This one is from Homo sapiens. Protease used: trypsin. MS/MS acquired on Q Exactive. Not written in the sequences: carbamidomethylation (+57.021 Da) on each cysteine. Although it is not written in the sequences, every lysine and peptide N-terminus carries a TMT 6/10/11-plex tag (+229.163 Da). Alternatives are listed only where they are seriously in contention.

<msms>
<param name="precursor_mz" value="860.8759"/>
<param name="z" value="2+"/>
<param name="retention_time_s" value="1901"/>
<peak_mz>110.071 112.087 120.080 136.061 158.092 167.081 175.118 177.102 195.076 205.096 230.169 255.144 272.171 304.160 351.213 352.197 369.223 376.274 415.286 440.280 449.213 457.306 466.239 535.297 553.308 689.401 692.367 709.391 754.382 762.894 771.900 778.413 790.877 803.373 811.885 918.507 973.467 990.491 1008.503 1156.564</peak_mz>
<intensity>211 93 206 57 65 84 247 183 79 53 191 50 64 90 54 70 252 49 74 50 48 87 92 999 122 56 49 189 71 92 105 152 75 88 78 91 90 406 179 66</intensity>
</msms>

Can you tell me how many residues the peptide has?
The peptide is 12 residues long.

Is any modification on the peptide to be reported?
Yes. What should be reported: phosphorylation on S5 and phosphorylation on S9.

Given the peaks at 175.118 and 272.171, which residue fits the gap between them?
The gap is 97.053, which matches proline (P), residue mass 97.053.

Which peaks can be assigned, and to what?
y1 +R 175.12 | y2 +P 272.17 | y3 +P 369.22 | b2 +AR 457.31 | b4 +HD 709.39 | y1-NH3 158.09 | y2-NH3 255.14 | y3-H2O 351.21 | y3-NH3 352.20 | y5-H3PO4 535.30 | b2-NH3 440.28 | b4-NH3 692.37 | b5-H3PO4 778.41 | b7-H3PO4 990.49 | p-H3PO4++ 811.89 | imm(H) 110.07 | imm(R-NH3) 112.09 | whole tag 230.17

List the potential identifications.
ARHDS(ph)PDPS(ph)PPR
P(correct): 0.99

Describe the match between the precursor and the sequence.
The calculated value is m/z 860.8740, and the resulting error is +2.2 ppm.

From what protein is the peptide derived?
BUD13 homolog (BUD13, Q9BRD0), residues 193 to 204.

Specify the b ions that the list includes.
b2 and b4.

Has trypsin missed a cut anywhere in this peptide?
The count is 1, after R2.